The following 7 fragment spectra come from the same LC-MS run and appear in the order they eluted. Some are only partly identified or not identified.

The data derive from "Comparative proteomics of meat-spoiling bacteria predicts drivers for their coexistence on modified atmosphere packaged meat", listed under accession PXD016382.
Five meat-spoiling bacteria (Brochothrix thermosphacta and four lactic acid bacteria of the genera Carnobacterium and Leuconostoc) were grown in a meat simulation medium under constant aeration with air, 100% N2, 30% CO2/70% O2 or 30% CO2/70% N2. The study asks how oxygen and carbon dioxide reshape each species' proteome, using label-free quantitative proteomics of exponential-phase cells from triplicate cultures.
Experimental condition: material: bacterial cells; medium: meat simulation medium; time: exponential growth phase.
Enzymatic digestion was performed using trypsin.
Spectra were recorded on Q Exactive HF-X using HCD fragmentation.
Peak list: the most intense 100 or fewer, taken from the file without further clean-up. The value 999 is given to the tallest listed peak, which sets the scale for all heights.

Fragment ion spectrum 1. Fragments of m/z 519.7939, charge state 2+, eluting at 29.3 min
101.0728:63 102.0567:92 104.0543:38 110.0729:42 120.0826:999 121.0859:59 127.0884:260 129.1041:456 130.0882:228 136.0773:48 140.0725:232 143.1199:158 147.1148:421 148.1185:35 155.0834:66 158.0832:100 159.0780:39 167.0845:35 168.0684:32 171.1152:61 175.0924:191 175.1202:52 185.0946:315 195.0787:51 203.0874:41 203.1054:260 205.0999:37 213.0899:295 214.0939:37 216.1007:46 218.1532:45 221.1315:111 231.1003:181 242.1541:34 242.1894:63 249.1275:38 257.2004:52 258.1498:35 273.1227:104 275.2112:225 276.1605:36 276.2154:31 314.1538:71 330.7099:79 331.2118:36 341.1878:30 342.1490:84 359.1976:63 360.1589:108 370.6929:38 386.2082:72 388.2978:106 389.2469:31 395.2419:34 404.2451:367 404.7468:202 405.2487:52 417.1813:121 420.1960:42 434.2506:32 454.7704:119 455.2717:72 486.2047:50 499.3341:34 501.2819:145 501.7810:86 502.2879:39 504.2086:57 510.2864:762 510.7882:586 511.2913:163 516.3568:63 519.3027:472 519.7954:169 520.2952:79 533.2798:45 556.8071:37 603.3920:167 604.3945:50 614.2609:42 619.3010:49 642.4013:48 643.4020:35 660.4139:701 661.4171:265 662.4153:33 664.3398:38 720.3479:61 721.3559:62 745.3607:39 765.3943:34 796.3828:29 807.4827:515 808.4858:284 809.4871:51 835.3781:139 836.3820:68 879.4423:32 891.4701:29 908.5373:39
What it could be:
  ETFGSQLKK selected as M+1	0.99
PTMs: none
From protein: Helix-turn-helix transcriptional regulator (C122C_1467, A0A9Q3SU29)
Location: 5-13
Taxon: Leuconostoc gasicomitatum
Identified fragments: 120.0826 [imm F] | 510.2864 [parent-H2O++] | 660.4139 [y6+] | 510.7882 [parent-H2O++ isotope] | 807.4827 [y7+] | 129.1041 [y1-H2O+] | 147.1148 [y1+] | 404.2451 [y7++] | 213.0899 [b2-H2O+] | 808.4858 [y7+ isotope] | 661.4171 [y6+ isotope] | 203.1054 [a2+] | 130.0882 [y1-NH3+] | 275.2112 [y2+] | 404.7468 [y7++ isotope] | 231.1003 [b2+] | 603.3920 [y5+] | 511.2913 [parent-H2O++ 2nd isotope] | 417.1813 [b4-H2O+] | 454.7704 [y8++] | 221.1315 [int TF-CO] | 360.1589 [b3-H2O+] | 388.2978 [y3+] | 273.1227 [int GSQ] | 102.0567 [a1+] | 330.7099 [y6++] | 386.2082 [int GSQL] | 455.2717 [y8++ isotope] | 242.1894 [int LK] | 101.0728 [imm Q] | 516.3568 [y4+] | 121.0859 [imm F isotope] | 405.2487 [y7++ 2nd isotope] | 257.2004 [y2-H2O+] | 809.4871 [y7+ 2nd isotope] | 604.3945 [y5+ isotope] | 642.4013 [y6-H2O+] | 216.1007 [int SQ] | 420.1960 [int FGSQ] | 908.5373 [y8+] | 745.3607 [b7-H2O+] | 249.1275 [int TF] | 205.0999 [int FG] | 214.0939 [b2-H2O+ isotope] | 331.2118 [y6++ isotope] | 643.4020 [y6-H2O+ isotope] | 148.1185 [y1+ isotope] | 395.2419 [y7-H2O++] | 242.1541 [int QL] | 499.3341 [y4-NH3+] | 662.4153 [y6+ 2nd isotope] | 276.2154 [y2+ isotope] | 891.4701 [b8+]

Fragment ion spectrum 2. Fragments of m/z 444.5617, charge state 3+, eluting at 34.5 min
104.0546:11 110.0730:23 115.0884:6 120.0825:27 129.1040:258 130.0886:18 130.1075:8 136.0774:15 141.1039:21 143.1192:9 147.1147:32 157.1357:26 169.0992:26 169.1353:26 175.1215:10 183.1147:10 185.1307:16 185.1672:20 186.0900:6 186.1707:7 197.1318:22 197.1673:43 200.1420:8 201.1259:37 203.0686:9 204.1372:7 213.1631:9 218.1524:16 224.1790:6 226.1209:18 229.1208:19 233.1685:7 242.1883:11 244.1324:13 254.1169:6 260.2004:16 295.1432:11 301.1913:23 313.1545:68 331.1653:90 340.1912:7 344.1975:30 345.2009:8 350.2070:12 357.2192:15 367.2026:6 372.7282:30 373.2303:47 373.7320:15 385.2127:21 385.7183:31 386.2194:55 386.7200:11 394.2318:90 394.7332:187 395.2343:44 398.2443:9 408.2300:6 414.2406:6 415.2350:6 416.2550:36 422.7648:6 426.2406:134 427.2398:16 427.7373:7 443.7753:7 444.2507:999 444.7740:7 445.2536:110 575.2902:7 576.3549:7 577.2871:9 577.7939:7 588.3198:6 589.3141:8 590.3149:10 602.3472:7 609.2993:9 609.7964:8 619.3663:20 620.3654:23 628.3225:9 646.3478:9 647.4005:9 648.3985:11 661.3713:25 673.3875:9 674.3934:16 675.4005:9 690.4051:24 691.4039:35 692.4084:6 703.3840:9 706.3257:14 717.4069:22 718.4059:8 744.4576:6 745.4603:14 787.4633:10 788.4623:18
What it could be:
  LDTM[Oxidation]HPSMLAAK selected as M+1	0.55
Identified fragments: 129.1040 [y1-H2O+] | 201.1259 [a2+] | 147.1147 [y1+] | 110.0730 [imm H] | 717.4069 [y7+] | 229.1208 [b2+] | 130.0886 [y1-NH3+] | 218.1524 [y2+] | 104.0546 [imm M] | 609.2993 [y11++] | 609.7964 [y11++ isotope] | 718.4059 [y7+ isotope] | 200.1420 [y2-H2O+] | 130.1075 [y1-H2O+ isotope] | 602.3472 [y6-H2O+]

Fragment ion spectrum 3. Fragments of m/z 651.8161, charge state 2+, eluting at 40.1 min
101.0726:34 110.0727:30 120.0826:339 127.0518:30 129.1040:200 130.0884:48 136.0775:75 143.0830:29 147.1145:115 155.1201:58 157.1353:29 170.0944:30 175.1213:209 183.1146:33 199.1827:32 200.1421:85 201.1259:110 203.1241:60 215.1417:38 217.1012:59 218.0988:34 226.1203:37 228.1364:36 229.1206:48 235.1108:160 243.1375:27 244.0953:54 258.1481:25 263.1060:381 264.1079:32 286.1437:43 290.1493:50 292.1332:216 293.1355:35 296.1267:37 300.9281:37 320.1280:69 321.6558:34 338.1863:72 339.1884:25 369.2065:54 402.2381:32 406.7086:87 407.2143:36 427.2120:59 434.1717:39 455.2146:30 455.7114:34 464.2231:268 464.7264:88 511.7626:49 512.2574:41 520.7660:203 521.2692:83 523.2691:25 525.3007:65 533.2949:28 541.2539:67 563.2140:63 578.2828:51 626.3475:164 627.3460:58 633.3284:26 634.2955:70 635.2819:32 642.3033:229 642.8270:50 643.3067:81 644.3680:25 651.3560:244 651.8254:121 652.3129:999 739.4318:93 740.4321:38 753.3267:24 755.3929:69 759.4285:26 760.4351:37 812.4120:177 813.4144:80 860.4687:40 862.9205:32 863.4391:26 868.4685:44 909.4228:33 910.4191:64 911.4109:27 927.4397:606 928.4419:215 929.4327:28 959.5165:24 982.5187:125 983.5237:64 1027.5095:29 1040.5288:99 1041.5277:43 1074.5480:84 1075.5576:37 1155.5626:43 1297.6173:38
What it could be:
  FDIN[Deamidated]GITNHDR	0.99
PTMs: deamidation on N4
From protein: Replication-associated protein (C122C_0155, A0ABM9V4Y4)
Location: 241-251
Taxon: Leuconostoc gasicomitatum
Identified fragments: 927.4397 [y8+] | 263.1060 [b2+] | 120.0826 [imm F] | 464.2231 [y8++] | 642.3033 [y5+] | 928.4419 [y8+ isotope] | 175.1213 [y1+] | 520.7660 [y9++] | 812.4120 [y7+] | 235.1108 [a2+] | 201.1259 [int DI-CO] | 1040.5288 [y9+] | 464.7264 [y8++ isotope] | 406.7086 [y7++] | 521.2692 [y9++ isotope] | 643.3067 [y5+ isotope] | 813.4144 [y7+ isotope] | 755.3929 [y6+] | 541.2539 [y4+] | 910.4191 [y8-NH3+] | 427.2120 [y3+] | 578.2828 [y10++] | 290.1493 [y2+] | 511.7626 [y9-H2O++] | 229.1206 [int DI] | 1041.5277 [y9+ isotope] | 1155.5626 [y10+] | 286.1437 [int IN[Deamidated]G] | 512.2574 [y9-NH3++] | 215.1417 [int IT] | 407.2143 [y7++ isotope] | 455.7114 [y8-NH3++] | 321.6558 [y5++] | 909.4228 [y8-H2O+] | 264.1079 [b2+ isotope] | 110.0727 [imm H] | 455.2146 [y8-H2O++]

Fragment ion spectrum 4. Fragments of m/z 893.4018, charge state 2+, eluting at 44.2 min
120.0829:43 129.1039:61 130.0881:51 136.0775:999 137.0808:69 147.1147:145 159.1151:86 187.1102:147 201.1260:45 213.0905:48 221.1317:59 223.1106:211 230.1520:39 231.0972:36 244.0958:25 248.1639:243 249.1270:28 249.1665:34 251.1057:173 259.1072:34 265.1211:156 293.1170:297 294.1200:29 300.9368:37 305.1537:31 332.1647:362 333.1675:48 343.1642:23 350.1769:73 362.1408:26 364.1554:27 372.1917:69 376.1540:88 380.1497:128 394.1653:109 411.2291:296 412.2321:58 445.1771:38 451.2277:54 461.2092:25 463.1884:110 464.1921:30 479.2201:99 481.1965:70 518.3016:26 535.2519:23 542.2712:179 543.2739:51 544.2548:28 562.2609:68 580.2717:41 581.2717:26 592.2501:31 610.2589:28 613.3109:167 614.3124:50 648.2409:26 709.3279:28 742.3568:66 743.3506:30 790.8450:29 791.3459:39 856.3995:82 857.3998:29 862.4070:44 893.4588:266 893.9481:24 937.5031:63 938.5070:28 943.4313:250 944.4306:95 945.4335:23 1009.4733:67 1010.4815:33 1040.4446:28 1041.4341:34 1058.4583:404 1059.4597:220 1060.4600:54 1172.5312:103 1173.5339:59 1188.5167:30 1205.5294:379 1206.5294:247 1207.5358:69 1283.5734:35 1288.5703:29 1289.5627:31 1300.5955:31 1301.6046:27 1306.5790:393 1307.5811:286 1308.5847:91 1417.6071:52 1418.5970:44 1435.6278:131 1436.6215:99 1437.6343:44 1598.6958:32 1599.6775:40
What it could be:
  VSYETFDSNEAMYTK selected as M+1	0.99
PTMs: none
Identified fragments: 136.0775 [imm Y] | 1058.4583 [y9+] | 1306.5790 [y11+] | 1205.5294 [y10+] | 332.1647 [b3-H2O+] | 293.1170 [int YE] | 411.2291 [y3+] | 1307.5811 [y11+ isotope] | 943.4313 [y8+] | 1206.5294 [y10+ isotope] | 248.1639 [y2+] | 1059.4597 [y9+ isotope] | 223.1106 [int SY-CO] | 542.2712 [y4+] | 251.1057 [int SY] | 613.3109 [y5+] | 265.1211 [int YT] | 187.1102 [b2+] | 147.1147 [y1+] | 1435.6278 [y12+] | 380.1497 [int SYE] | 394.1653 [int YET] | 479.2201 [b4+] | 1436.6215 [y12+ isotope] | 944.4306 [y8+ isotope] | 1308.5847 [y11+ 2nd isotope] | 376.1540 [int YET-H2O] | 159.1151 [a2+] | 856.3995 [y7+] | 350.1769 [b3+] | 481.1965 [int SYET] | 1207.5358 [y10+ 2nd isotope] | 137.0808 [imm Y isotope] | 562.2609 [b5-H2O+] | 742.3568 [y6+] | 129.1039 [y1-H2O+] | 221.1317 [int TF-CO] | 412.2321 [y3+ isotope] | 1060.4600 [y9+ 2nd isotope] | 451.2277 [a4+] | 1417.6071 [y12-H2O+] | 543.2739 [y4+ isotope] | 130.0881 [y1-NH3+] | 614.3124 [y5+ isotope] | 333.1675 [b3-H2O+ isotope] | 1437.6343 [y12+ 2nd isotope] | 120.0829 [imm F] | 580.2717 [b5+] | 791.3459 [y13-H2O++ isotope] | 230.1520 [y2-H2O+] | 249.1665 [y2+ isotope] | 1041.4341 [y9-NH3+] | 1598.6958 [y13+] | 1289.5627 [y11-NH3+] | 294.1200 [int YE isotope] | 790.8450 [y13-H2O++] | 1288.5703 [y11-H2O+] | 857.3998 [y7+ isotope] | 249.1270 [int TF] | 1040.4446 [y9-H2O+] | 709.3279 [b6-H2O+] | 364.1554 [int TFD] | 362.1408 [int SYE-H2O] | 581.2717 [b5+ isotope] | 244.0958 [int NE] | 461.2092 [b4-H2O+] | 945.4335 [y8+ 2nd isotope]

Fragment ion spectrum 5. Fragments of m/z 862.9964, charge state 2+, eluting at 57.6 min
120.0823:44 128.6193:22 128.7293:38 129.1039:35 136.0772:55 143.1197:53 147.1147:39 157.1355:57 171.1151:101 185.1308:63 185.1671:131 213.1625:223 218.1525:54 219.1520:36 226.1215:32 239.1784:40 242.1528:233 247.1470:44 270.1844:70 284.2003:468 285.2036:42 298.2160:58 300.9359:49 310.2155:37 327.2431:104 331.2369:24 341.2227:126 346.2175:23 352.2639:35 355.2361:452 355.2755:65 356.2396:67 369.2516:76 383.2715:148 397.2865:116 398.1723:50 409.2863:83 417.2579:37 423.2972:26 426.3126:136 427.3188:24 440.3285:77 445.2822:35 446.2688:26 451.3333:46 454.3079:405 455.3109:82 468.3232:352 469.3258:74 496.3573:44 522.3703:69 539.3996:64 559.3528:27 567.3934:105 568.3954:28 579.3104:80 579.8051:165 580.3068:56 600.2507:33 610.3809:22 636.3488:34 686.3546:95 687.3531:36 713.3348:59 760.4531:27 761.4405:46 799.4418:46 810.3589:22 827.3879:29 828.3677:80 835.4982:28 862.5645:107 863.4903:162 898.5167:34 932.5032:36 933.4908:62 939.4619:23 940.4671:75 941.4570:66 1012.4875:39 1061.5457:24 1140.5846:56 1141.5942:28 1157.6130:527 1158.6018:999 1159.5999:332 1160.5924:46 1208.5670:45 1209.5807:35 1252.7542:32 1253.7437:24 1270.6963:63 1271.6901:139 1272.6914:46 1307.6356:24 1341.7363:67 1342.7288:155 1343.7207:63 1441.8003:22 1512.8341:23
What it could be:
  LVAVALPQGDMALN[Deamidated]IAK	0.95
PTMs: deamidation on N14
Identified fragments: 1158.6018 [y11+] | 284.2003 [b3+] | 454.3079 [b5+] | 1159.5999 [y11+ isotope] | 242.1528 [int AVA] | 213.1625 [b2+] | 579.8051 [y11++] | 1342.7288 [y13+] | 383.2715 [b4+] | 1271.6901 [y12+] | 426.3126 [a5+] | 185.1671 [a2+] | 341.2227 [int VAVA] | 567.3934 [b6+] | 455.3109 [b5+ isotope] | 270.1844 [int VAV] | 355.2755 [a4+] | 539.3996 [a6+] | 1343.7207 [y13+ isotope] | 933.4908 [y9+] | 1140.5846 [y11-H2O+] | 580.3068 [y11++ isotope] | 218.1525 [y2+] | 398.1723 [int PQGD] | 1272.6914 [y12+ isotope] | 761.4405 [y7+] | 285.2036 [b3+ isotope] | 147.1147 [y1+] | 129.1039 [y1-H2O+] | 636.3488 [y12++] | 600.2507 [int PQGDMA] | 1141.5942 [y11-H2O+ isotope] | 568.3954 [b6+ isotope] | 559.3528 [y5+] | 446.2688 [y4+] | 331.2369 [y3+] | 1061.5457 [y10+] | 427.3188 [a5+ isotope] | 1512.8341 [y15+] | 1441.8003 [y14+]

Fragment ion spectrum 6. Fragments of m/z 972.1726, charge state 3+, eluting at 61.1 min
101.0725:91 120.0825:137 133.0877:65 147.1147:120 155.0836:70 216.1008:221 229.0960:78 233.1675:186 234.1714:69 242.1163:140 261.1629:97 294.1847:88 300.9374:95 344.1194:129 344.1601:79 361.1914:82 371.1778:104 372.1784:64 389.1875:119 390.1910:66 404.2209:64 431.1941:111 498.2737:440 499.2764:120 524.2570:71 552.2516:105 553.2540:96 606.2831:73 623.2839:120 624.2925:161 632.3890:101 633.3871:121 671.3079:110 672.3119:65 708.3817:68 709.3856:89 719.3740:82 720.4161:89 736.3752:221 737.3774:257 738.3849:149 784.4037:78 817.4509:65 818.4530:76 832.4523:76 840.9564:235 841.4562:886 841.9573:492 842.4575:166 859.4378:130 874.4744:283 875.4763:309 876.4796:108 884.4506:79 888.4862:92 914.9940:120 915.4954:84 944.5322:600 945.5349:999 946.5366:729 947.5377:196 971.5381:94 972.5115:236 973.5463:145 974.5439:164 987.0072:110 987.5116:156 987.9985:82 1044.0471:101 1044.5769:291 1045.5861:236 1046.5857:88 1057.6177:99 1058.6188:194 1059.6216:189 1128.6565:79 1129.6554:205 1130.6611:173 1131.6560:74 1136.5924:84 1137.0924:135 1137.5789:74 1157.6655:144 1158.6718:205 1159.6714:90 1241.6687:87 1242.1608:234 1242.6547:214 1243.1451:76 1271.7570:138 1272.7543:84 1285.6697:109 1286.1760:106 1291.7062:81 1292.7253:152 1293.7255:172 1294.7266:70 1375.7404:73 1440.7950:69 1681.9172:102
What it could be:
  TNQSPIWIYYENIATHEQLLPPER selected as M+2	0.90
PTMs: none
Identified fragments: 498.2737 [y4+] | 1242.1608 [y20++ isotope] | 216.1008 [b2+] | 1242.6547 [y20++ 2nd isotope] | 987.5116 [y16++ isotope] | 1137.0924 [y18++ isotope] | 499.2764 [y4+ isotope] | 431.1941 [b4+] | 987.0072 [y16++] | 101.0725 [imm Q] | 1241.6687 [y20++] | 1136.5924 [y18++] | 344.1601 [b3+]

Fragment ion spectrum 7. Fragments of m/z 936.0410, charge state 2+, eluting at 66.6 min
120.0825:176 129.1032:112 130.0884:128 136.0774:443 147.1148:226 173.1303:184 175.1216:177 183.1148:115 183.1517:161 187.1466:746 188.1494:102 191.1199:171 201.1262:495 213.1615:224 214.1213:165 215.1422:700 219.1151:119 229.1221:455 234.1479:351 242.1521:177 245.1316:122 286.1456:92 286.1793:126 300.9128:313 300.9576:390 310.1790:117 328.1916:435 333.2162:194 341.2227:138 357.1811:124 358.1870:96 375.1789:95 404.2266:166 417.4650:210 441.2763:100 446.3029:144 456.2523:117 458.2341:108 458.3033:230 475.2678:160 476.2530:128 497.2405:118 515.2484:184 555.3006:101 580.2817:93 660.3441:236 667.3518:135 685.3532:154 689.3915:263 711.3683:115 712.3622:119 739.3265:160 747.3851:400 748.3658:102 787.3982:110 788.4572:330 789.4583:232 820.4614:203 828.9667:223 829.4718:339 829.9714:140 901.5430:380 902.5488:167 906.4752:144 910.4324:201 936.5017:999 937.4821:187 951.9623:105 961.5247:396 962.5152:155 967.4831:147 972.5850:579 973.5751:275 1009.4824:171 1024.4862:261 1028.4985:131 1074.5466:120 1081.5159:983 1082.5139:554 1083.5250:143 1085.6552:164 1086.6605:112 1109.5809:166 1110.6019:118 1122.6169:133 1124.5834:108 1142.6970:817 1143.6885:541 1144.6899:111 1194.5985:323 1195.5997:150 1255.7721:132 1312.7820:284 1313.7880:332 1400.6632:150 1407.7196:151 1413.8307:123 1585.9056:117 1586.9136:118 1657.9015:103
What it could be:
  TIAN[Deamidated]GTGLGLAIVNEIVSK	0.90
PTMs: deamidation on N4
Identified fragments: 1142.6970 [y11+] | 187.1466 [a2+] | 215.1422 [b2+] | 972.5850 [y9+] | 901.5430 [y8+] | 234.1479 [y2+] | 829.4718 [y17++ isotope] | 1313.7880 [y13+ isotope] | 788.4572 [y7+] | 1312.7820 [y13+] | 689.3915 [y6+] | 789.4583 [y7+ isotope] | 147.1148 [y1+] | 828.9667 [y17++] | 820.4614 [y17-NH3++] | 333.2162 [y3+] | 242.1521 [int GLA] | 902.5488 [y8+ isotope] | 1085.6552 [y10+] | 446.3029 [y4+] | 829.9714 [y17++ 2nd isotope] | 341.2227 [int GLGL] | 1255.7721 [y12+] | 130.0884 [y1-NH3+] | 286.1793 [b3+] | 357.1811 [int NEI] | 1413.8307 [y14+] | 712.3622 [b8-NH3+] | 1586.9136 [y16+ isotope] | 456.2523 [int IVNE] | 1585.9056 [y16+] | 711.3683 [b8-H2O+] | 129.1032 [y1-H2O+] | 1086.6605 [y10+ isotope] | 458.2341 [b5+] | 188.1494 [a2+ isotope]